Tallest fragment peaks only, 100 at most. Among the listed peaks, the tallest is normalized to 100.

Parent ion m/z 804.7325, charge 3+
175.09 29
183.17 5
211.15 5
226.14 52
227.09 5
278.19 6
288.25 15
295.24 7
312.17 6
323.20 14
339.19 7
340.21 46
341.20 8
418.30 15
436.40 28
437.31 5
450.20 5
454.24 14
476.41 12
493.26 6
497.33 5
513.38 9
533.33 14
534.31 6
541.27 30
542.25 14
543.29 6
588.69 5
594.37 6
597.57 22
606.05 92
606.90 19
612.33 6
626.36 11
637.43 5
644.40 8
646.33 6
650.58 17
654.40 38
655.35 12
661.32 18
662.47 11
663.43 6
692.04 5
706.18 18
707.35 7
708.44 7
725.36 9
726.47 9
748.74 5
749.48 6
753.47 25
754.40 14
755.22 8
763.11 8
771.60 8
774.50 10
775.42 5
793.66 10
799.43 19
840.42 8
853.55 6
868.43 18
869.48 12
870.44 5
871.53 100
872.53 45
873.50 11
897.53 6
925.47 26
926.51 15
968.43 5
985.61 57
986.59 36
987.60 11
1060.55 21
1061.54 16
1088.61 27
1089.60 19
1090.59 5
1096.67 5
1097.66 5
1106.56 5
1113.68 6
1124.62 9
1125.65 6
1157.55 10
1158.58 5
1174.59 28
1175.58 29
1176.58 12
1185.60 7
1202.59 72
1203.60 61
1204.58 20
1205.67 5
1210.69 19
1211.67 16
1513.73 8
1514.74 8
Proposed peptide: unidentified
Neutral mass: 2411.176 Da

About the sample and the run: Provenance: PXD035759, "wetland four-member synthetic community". Experimental condition: organism: Ruminiclostridium cellulolyticum + Desulfovibrio vulgaris + Methanospirillum hungatei + Methanosaeta concilii; strain: H10 + Hildenborough + JF-1 + GP6; material: cells (quad-culture cell pellet); medium: modified VM medium with 10 g/L cellulose. Protein digestion was performed with trypsin. Spectra were recorded on LTQ Orbitrap Elite using HCD fragmentation. The fragment scans are low resolution (about ±0.5 m/z).